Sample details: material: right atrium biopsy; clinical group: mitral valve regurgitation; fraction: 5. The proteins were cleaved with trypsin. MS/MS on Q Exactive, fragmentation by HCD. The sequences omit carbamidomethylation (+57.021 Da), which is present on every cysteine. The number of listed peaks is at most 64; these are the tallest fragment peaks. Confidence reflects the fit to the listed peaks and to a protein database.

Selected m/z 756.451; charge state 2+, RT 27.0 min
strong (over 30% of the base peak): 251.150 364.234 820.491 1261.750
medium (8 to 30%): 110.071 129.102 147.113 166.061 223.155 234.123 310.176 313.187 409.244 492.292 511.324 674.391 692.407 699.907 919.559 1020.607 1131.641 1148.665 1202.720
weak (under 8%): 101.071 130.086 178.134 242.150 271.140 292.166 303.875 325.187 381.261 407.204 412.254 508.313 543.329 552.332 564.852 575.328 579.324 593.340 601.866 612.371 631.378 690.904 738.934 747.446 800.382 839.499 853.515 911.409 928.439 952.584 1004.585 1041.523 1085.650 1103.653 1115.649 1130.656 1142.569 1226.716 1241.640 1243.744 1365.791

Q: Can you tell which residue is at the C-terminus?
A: Lysine (K)

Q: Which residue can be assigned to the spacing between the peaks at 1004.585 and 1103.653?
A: The spacing of 99.068 matches valine (V), whose residue mass is 99.068.

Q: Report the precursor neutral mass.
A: 1510.887 Da, found by subtracting 1.00728 from the m/z and multiplying the difference by 2.

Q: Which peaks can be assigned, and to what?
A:
mz,ion
147.113,y1
310.176,y2
409.244,y3
508.313,y4
820.491,y7
919.559,y8
1020.607,y9
1148.665,y10
1261.750,y11
631.378,y11^2
699.907,y12^2
251.150,b2
364.234,b3
492.292,b4
593.340,b5
692.407,b6
1004.585,b9
1103.653,b10
552.332,b10^2
1202.720,b11
601.866,b11^2
1365.791,b12
129.102,y1-H2O
130.086,y1-NH3
292.166,y2-H2O
1130.656,y10-H2O
1131.641,y10-NH3
1243.744,y11-H2O
690.904,y12-H2O^2
575.328,b5-H2O
674.391,b6-H2O
1085.650,b10-H2O
543.329,b10-H2O^2
223.155,a2
747.446,prec-H2O^2
242.150,int LQ
313.187,int PSK
412.254,int VPSK
511.324,int PSKVV
101.071,imm. Q
110.071,imm. H

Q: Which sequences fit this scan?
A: LHLQTVPSKVVYK
Conf.: secure
Likely also present: AAQVTIQSSGTFSSK (2+), giving b3 271.140, y8 800.382, y9 928.439, y10 1041.523, y11 1142.569, y12 1241.640